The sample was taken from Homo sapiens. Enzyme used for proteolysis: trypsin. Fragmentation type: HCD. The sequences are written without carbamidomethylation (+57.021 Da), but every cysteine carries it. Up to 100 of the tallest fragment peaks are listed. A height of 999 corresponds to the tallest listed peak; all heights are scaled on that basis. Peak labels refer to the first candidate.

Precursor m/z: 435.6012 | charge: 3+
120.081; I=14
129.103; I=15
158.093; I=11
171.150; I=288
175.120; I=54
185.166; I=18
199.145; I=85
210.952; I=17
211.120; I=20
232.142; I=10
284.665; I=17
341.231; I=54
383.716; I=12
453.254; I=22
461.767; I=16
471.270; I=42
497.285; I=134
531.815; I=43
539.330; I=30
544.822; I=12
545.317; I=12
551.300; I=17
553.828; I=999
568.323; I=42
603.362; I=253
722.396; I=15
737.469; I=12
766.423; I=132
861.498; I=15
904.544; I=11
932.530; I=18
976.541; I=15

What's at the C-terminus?
Arginine, R.

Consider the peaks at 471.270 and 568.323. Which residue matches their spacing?
Gap: 97.053 | Match: proline (P) | Residue mass: 97.053

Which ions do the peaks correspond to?
175.12 = y1, 471.27 = y4, 568.32 = y5, 284.67 = y5 2+, 766.42 = y7, 383.72 = y7 2+, 461.77 = y8 2+, 497.29 = y9 2+, 553.83 = y10 2+, 603.36 = y11 2+, 199.15 = b2, 737.47 = b7, 158.09 = y1-NH3, 551.30 = y5-NH3, 453.25 = y8-NH3 2+, 976.54 = y9-NH3, 544.82 = y10-H2O 2+, 545.32 = y10-NH3 2+, 171.15 = a2, 341.23 = internal IAR

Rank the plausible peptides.
VVIARPTPPQAR
Conf.: near certain

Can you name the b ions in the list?
b2 and b7.